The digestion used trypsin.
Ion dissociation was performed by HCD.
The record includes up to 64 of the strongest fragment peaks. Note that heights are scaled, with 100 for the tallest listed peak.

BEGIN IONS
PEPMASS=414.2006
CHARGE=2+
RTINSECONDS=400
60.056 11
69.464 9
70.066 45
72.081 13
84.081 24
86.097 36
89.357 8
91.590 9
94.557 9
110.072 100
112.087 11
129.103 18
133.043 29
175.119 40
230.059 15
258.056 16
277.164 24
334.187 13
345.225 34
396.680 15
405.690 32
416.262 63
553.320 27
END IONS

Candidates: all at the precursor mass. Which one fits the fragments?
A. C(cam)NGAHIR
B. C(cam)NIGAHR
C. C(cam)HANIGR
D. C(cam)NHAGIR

D, which is C(cam)NHAGIR. Ion types: b and y; matched: 4 for A, 4 for B, 3 for C and 6 for D.

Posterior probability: 99%
Ions assigned:
175.12	y1
345.23	y3
416.26	y4
553.32	y5
277.16	y5^2
334.19	y6^2
258.06	b2-NH3
133.04	a1
405.69	prec-NH3^2
86.10	imm L/I
110.07	imm H
112.09	imm R-NH3